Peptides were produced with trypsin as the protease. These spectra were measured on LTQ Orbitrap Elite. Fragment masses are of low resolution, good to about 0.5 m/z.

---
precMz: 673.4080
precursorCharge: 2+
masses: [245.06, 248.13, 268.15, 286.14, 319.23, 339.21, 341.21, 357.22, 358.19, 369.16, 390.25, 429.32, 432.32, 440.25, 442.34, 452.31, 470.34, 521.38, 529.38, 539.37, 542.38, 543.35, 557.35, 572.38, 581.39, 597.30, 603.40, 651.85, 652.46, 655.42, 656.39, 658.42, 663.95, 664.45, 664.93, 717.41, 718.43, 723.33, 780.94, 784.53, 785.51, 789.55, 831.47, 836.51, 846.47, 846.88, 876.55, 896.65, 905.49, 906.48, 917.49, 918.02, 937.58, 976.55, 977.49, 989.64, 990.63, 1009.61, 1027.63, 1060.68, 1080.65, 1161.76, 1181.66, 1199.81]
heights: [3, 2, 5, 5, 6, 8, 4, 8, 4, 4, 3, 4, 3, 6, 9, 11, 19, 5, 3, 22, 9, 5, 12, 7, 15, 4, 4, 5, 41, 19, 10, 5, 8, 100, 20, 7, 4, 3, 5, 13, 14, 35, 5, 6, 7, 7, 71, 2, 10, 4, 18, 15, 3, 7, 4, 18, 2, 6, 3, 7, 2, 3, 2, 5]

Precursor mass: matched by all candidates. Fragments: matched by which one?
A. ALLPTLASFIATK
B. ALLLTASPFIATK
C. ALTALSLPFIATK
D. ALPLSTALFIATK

It is C, ALTALSLPFIATK. The b and y ions that match come to 8 for A, 7 for B, 15 for C and 7 for D.

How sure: almost certain
Marked peaks: y2 (248.13), b3-H2O (268.15), b3 (286.14), y3 (319.23), b4-H2O (339.21), b4 (357.22), y4 (432.32), a5 (442.34), b5-H2O (452.31), b5 (470.34), a6 (529.38), b6-H2O (539.37), b6 (557.35), y11^2 (581.39), b7-H2O (652.46), y6-H2O (658.42), p-H2O^2 (664.45), y7 (789.55), y8 (876.55), b9-H2O (896.65), y9 (989.64), y9+i (990.63), b10-H2O (1009.61), b10 (1027.63), y10 (1060.68), b11-H2O (1080.65), y11 (1161.76), b12-H2O (1181.66), b12 (1199.81)